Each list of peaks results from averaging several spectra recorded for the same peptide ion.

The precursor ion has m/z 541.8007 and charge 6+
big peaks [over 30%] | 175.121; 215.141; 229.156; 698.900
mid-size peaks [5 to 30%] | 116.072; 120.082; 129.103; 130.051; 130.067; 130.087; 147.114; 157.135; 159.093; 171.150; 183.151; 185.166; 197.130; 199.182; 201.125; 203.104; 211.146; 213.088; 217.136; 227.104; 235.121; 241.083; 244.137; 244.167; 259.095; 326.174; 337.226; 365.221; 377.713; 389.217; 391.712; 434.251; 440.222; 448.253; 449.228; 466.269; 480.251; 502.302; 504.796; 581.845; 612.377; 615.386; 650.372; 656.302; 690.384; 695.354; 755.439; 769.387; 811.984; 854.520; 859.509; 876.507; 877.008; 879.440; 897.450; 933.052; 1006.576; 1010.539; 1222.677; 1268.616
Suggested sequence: TTNTHTLQIEEILELLPHRFPFLLVDR
Probability correct: 99%
PTMs: none
Formula: C149H237N39O42
Protein match: 3-hydroxyacyl-[acyl-carrier-protein] dehydratase FabZ (fabZ, P0A6Q6)
Species: Escherichia coli
Residues the ladder does not order: N3-T6, P21-F22, V25-D26
Explained peaks:
120.08 → immonium F
175.12 → y_1
183.15 → int LP-CO
197.13 → int TL-H2O
203.10 → b_2
211.15 → int LP
215.14 → int TL
235.12 → int PH
241.08 → int EE-H2O
259.10 → int EE
389.22 → y_3
440.22 → b_8-H2O^2
449.23 → b_8^2
466.27 → y_11^3
502.30 → y_4
581.85 → y_9^2
615.39 → y_5
650.37 → y_10^2
656.30 → b_6
690.38 → y_11-NH3^2
698.90 → y_11^2
755.44 → y_12^2
769.39 → b_7
811.98 → y_13^2
859.51 → y_7
876.51 → y_14^2
877.01 → y_14^2+i
879.44 → b_8-H2O
897.45 → b_8
933.05 → y_15^2
1006.58 → y_8
1010.54 → b_9
1268.62 → b_11

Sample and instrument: Origin (species): Escherichia coli. Ion dissociation was performed by HCD.